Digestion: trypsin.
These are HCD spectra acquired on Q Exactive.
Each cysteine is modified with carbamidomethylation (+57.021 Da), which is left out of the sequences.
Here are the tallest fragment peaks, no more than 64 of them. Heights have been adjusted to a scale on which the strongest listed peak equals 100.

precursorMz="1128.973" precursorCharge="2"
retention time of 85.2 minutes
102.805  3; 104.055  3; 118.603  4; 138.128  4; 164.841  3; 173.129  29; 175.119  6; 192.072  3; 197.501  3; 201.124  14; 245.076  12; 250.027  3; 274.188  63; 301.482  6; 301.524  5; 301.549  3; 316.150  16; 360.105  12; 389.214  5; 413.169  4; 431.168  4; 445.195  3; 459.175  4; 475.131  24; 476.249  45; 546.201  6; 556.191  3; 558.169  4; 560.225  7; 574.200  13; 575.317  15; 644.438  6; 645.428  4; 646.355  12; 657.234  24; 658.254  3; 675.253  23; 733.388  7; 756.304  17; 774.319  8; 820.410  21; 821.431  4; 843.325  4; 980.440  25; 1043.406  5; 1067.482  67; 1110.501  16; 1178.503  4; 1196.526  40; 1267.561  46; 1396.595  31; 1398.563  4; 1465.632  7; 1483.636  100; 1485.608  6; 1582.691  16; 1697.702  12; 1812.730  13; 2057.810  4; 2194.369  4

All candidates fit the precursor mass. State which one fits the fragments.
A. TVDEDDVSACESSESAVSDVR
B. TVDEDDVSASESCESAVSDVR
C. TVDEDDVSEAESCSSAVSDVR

Best fit: C
b and y ions with a match: 18 for A, 18 for B and 22 for C.

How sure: 99%
Peaks accounted for:
175.12 y1
274.19 y2
389.21 y3
476.25 y4
575.32 y5
646.36 y6
733.39 y7
820.41 y8
980.44 y9
1067.48 y10
1196.53 y11
1267.56 y12
1396.60 y13
1483.64 y14
1582.69 y15
1812.73 y17
201.12 b2
316.15 b3
445.20 b4
560.23 b5
675.25 b6
774.32 b7
1178.50 y11-H2O
1465.63 y14-H2O
657.23 b6-H2O
756.30 b7-H2O
843.33 b8-H2O
1043.41 b10-H2O
173.13 a2
245.08 int(DE)
360.11 int(DED)
459.18 int(VDED)
475.13 int(DEDD)